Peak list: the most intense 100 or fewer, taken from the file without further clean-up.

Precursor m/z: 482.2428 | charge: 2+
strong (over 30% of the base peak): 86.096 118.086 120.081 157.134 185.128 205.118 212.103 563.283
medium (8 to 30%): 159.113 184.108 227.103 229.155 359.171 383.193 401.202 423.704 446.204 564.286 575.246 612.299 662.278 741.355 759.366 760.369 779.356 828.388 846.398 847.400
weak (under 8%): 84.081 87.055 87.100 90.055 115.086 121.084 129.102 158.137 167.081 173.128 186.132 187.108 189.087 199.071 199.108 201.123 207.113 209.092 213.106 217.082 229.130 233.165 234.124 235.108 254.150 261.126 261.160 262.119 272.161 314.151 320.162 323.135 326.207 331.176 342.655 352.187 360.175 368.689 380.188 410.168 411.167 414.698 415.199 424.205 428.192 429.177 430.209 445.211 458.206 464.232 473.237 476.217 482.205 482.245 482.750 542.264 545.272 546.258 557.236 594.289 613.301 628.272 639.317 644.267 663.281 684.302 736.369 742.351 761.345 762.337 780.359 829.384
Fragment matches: [(118.086, "y1 +V"), (205.118, "y2 +S"), (352.187, "y3 +F"), (563.283, "y5 +PN"), (779.356, "y7 +SE"), (185.128, "b2 +AI"), (272.161, "b3 +S"), (401.202, "b4 +E"), (612.299, "b6 +PN"), (759.366, "b7 +F"), (846.398, "b8 +S"), (187.108, "y2-H2O"), (545.272, "y5-H2O"), (546.258, "y5-NH3"), (761.345, "y7-H2O"), (762.337, "y7-NH3"), (254.150, "b3-H2O"), (383.193, "b4-H2O"), (594.289, "b6-H2O"), (741.355, "b7-H2O"), (828.388, "b8-H2O"), (157.134, "a2"), (473.237, "parent-H2O++"), (482.245, "parent++"), (173.128, "int(IS-CO)"), (184.108, "int(PN-CO)"), (189.087, "int(SE-CO)"), (199.071, "int(SE-H2O)"), (199.108, "int(EP-CO)"), (201.123, "int(IS)"), (207.113, "int(FS-CO)"), (209.092, "int(EP-H2O)"), (212.103, "int(PN)"), (217.082, "int(SE)"), (227.103, "int(EP)"), (234.124, "int(NF-CO)"), (235.108, "int(FS)"), (262.119, "int(NF)"), (359.171, "int(PNF)"), (446.204, "int(PNFS)"), (86.096, "imm(L/I)"), (87.055, "imm(N)"), (120.081, "imm(F)"), (87.100, "imm(L/I) 13C"), (121.084, "imm(F) 13C"), (158.137, "a2 13C"), (186.132, "b2 13C"), (213.106, "int(PN) 13C"), (360.175, "int(PNF) 13C"), (482.750, "parent++ 13C"), (564.286, "y5 13C"), (613.301, "b6 13C"), (760.369, "b7 13C"), (780.359, "y7 13C"), (829.384, "b8-H2O 13C"), (847.400, "b8 13C")]
Top hit: AISEPNFSV, 99%
Modifications: none; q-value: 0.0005; Source protein: Eukaryotic translation initiation factor 4 gamma 1 (EIF4G1, Q04637); Organism: Homo sapiens; Neutral mass: 962.471 Da

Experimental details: In terms of species, the sample is from Homo sapiens. Sample conditions: run type: fraction series; strain: SK-N-MC expressing HLA-A*02:01; material: cells; health: Ewing sarcoma; treatment: interferon gamma; dose: 100 IU/mL; time: 24 h; extract: HLA class I peptides (bb7.2 immunoprecipitation); fraction: 9. No enzymatic digestion preceded the measurement of these peptides. Fragmentation was carried out by HCD, with Orbitrap Fusion as the instrument.